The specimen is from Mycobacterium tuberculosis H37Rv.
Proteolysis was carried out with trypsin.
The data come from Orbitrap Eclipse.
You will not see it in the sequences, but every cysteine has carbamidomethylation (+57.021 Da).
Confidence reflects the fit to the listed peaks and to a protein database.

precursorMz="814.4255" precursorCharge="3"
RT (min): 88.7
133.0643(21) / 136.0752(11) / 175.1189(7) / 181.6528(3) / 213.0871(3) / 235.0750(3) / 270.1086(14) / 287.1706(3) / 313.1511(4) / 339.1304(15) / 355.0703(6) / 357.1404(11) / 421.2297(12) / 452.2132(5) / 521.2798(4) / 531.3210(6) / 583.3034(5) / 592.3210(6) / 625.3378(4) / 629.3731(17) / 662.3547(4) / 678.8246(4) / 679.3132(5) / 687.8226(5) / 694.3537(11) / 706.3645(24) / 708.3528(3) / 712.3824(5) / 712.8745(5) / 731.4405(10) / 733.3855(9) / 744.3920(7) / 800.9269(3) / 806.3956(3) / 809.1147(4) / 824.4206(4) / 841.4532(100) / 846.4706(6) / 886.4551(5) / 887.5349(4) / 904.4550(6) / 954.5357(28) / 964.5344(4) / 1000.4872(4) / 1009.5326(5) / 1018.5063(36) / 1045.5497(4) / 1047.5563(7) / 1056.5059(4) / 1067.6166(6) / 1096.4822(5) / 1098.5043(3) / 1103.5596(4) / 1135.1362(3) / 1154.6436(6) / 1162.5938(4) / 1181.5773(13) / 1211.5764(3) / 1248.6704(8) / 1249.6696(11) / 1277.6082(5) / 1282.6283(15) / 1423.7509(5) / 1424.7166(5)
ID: AIAHQANPTNPGDSLLPDVQNLR
How sure: 99%
Modifications: none; Calculated monoisotopic mass: 2440.2459 Da; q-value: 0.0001; Protein match: Putative malate oxidoreductase [NAD] (mez, P9WK25); Protein's organism: Mycobacterium tuberculosis; Observed mass: 2440.255 Da
Fragment assignments: 175.1189 y1, 629.3731 y5, 744.3920 y6, 841.4532 y7, 421.2297 y7^2, 954.5357 y8, 1067.6166 y9, 1154.6436 y10, 1423.7509 y13, 712.3824 y13^2, 521.2798 b5, 592.3210 b6, 706.3645 b7, 904.4550 b9, 1018.5063 b10, 687.8226 b14^2, 824.4206 y7-NH3, 886.4551 b9-H2O, 1000.4872 b10-H2O, 678.8246 b14-H2O^2, 679.3132 b14-NH3^2, 213.0871 PD internal, 270.1086 PGD internal, 313.1511 NPT internal, 357.1404 PGDS internal